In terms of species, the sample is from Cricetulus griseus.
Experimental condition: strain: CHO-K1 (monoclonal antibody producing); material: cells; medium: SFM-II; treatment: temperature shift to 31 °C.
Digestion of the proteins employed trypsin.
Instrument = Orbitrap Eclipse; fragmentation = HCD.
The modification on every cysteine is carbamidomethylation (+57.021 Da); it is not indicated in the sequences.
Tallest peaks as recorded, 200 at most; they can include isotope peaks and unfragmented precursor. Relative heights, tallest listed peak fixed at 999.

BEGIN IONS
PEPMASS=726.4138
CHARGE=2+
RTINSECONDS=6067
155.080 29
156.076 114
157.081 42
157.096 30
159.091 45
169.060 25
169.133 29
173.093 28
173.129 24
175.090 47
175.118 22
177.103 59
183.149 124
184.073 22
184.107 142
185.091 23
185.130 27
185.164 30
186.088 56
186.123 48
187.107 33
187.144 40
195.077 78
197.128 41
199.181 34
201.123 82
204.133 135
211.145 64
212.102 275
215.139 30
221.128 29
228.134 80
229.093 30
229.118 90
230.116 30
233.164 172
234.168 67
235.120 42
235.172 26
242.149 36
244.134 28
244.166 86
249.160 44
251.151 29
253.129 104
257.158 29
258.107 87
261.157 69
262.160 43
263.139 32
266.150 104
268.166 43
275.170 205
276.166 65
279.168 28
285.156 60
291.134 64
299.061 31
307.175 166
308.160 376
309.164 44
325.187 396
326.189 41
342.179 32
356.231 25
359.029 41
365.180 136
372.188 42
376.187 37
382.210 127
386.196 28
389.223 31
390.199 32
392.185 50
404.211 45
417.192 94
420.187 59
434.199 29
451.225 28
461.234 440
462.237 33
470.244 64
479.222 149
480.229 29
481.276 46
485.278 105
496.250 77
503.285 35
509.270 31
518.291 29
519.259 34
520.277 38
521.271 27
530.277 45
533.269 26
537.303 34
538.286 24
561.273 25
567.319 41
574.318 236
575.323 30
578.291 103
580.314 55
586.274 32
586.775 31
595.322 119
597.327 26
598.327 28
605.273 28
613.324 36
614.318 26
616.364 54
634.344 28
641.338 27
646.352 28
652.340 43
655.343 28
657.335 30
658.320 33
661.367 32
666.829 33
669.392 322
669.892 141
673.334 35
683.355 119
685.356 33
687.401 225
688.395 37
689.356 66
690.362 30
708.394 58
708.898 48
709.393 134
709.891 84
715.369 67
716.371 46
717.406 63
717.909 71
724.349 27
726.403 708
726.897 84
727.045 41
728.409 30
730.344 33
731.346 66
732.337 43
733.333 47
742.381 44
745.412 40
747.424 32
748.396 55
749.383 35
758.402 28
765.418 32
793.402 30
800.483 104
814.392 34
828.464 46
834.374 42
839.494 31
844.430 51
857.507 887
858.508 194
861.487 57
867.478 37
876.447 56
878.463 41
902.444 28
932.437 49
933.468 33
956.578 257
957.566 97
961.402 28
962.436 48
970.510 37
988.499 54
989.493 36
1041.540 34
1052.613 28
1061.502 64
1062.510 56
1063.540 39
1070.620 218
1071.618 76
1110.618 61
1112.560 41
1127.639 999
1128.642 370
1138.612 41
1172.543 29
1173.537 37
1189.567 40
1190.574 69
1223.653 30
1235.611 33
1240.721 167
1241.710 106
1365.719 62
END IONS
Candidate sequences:
* NPLGNVGLLIGEAGK - secure
Mods: none | Chemical formula: C64H110N18O20 | Monoisotopic mass: 1450.8144 Da | Precursor error: -0.9 ppm | Share of listed intensity explained: 53% | Cleavages seen: 13 of 14 | Source protein: Very long-chain specific acyl-CoA dehydrogenase, mitochondrial (Acadvl, G3GYA2) | Neutral mass: 1450.813 Da | Order not shown by the fragments: G14-K15
Peak labels: 157.096 is int VG, 183.149 is int PL-CO, 184.107 is a2, 186.123 is y2-H2O, 187.107 is y2-NH3, 195.077 is b2-NH3, 204.133 is y2, 211.145 is int PL, 212.102 is b2, 257.158 is y3-H2O, 258.107 is int GEA, 268.166 is int PLG, 275.170 is y3, 285.156 is int LGN, 307.175 is b3-H2O, 308.160 is b3-NH3, 309.164 is b3-NH3+i, 325.187 is b3, 326.189 is b3+i, 365.180 is b4-NH3, 382.210 is b4, 404.211 is y4, 461.234 is y5, 462.237 is y5+i, 479.222 is b5-NH3, 480.229 is b5-NH3+i, 481.276 is int PLGNV, 496.250 is b5, 574.318 is y6, 575.323 is y6+i, 578.291 is b6-NH3, 595.322 is b6, 652.340 is b7, 669.392 is y14^2, 669.892 is y14^2+i, 687.401 is y7, 717.406 is precursor-H2O^2, 717.909 is precursor-H2O^2+i, 748.396 is b8-NH3, 765.418 is b8, 800.483 is y8, 839.494 is y9-H2O, 857.507 is y9, 858.508 is y9+i, 861.487 is b9-NH3, 956.578 is y10, 1052.613 is y11-H2O, 1070.620 is y11, 1071.618 is y11+i, 1110.618 is y12-NH3, 1127.639 is y12, 1128.642 is y12+i, 1240.721 is y13
Probably mixed in: AMLNNLVSPSSGQMELLENK (3+), giving 261.157 is y2, 390.199 is y3, 503.285 is y4, 616.364 is y5, 657.335 is b6, 745.412 is y6, 876.447 is y7